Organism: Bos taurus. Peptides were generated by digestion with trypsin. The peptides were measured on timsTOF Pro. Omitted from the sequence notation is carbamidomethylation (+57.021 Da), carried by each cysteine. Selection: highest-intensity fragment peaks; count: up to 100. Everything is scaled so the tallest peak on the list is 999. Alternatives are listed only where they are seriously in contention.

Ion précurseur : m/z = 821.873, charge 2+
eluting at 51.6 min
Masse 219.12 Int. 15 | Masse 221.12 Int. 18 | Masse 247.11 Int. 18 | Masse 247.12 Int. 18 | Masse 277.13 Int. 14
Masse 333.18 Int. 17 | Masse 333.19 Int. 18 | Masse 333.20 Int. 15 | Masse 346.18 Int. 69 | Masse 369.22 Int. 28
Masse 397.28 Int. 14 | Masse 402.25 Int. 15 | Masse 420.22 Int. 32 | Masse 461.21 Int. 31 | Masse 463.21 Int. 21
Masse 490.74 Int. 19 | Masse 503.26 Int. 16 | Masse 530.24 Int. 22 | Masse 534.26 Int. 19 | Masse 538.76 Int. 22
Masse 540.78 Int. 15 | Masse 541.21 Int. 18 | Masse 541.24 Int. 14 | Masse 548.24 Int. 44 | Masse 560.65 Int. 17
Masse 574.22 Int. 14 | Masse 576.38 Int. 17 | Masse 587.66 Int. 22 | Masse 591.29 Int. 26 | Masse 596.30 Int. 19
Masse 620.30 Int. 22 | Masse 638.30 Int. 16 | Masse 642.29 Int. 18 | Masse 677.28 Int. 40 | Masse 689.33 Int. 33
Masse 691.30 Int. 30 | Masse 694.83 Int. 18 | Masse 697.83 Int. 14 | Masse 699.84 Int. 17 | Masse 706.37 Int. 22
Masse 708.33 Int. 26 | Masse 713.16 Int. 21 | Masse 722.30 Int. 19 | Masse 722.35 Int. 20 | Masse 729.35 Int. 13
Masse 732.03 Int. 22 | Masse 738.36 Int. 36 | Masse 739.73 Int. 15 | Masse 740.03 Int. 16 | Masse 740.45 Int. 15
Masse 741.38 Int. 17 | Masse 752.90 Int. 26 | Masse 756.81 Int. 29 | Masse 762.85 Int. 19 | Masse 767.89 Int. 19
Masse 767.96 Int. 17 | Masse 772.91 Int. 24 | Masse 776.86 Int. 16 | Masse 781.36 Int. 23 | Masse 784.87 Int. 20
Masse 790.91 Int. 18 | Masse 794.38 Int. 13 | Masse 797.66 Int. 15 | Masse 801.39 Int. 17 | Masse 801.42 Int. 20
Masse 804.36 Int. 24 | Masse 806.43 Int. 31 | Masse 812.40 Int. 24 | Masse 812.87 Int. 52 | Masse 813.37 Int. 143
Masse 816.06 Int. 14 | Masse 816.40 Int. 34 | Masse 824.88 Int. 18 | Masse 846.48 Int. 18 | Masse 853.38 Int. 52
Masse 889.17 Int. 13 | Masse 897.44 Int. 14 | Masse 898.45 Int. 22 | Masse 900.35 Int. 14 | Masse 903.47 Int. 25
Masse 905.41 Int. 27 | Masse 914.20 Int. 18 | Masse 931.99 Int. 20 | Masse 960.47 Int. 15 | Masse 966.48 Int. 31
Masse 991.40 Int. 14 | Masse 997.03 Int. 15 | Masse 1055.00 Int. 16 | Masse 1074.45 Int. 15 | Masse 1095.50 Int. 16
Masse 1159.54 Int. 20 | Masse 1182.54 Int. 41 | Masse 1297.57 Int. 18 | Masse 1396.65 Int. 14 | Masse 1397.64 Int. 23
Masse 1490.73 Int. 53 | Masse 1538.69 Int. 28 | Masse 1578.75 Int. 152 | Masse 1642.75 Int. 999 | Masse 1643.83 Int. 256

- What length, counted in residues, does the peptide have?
  Residues: 14.

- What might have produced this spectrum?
  M[Oxidation]VVDSELDFGNSWK
ID confidence: 99%

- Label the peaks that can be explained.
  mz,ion
333.19,y2
420.22,y3
534.26,y4
591.29,y5
738.36,y6
853.38,y7
966.48,y8
1095.50,y9
1182.54,y10
1297.57,y11
1396.65,y12
247.11,b2
346.18,b3
461.21,b4
548.24,b5
677.28,b6
905.41,b8
812.87,precursor-H2O²⁺
813.37,precursor-NH3²⁺
1642.75,precursor
1397.64,y12 isotope

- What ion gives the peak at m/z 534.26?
  The identity of the m/z 534.26 peak is y4: the last 4 residues (NSWK), charge 1+.

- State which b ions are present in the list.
  b2, b3, b4, b5, b6 and b8.